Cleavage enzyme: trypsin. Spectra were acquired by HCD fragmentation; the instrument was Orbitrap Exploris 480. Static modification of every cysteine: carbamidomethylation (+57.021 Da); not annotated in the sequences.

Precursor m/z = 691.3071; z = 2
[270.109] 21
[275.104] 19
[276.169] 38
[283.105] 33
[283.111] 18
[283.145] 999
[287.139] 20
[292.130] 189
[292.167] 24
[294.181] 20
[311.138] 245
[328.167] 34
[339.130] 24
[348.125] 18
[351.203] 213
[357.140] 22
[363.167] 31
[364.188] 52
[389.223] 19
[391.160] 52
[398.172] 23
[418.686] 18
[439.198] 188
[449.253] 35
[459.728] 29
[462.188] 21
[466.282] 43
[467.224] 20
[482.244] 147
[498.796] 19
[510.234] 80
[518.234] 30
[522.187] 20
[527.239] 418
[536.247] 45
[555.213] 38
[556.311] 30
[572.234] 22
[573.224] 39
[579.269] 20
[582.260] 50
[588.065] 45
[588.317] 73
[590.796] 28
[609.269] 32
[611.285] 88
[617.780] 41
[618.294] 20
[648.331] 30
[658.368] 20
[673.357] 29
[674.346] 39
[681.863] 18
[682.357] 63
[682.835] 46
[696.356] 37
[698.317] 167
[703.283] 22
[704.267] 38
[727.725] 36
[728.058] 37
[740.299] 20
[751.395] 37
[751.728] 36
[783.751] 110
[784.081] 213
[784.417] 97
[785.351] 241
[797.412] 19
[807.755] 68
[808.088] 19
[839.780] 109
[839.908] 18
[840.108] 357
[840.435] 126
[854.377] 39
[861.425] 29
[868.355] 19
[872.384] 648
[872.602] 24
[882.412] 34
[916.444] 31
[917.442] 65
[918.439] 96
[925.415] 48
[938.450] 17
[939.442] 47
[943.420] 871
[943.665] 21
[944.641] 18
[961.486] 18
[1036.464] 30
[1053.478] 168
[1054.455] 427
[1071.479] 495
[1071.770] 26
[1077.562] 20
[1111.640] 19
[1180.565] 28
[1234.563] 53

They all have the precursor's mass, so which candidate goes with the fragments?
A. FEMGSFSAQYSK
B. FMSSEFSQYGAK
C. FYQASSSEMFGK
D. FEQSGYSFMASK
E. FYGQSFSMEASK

Final answer: C, FYQASSSEMFGK. b and y ions matched to peaks: 3 for A, 2 for B, 13 for C, 2 for D and 5 for E.

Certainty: very strong, 99%
Identified fragments: y3 (351.203), y4 (482.244), y5 (611.285), y6 (698.317), y7 (785.351), y8 (872.384), y9 (943.420), y10 (1071.479), y10^2+ (536.247), y11^2+ (617.780), b2 (311.138), b3 (439.198), b4 (510.234), y8-H2O (854.377), y9-H2O (925.415), y10-H2O (1053.478), y10-NH3 (1054.455), y10-H2O^2+ (527.239), y11-NH3^2+ (609.269), a2 (283.145), internal YQ (292.130), internal SEM (348.125), internal YQA (363.167)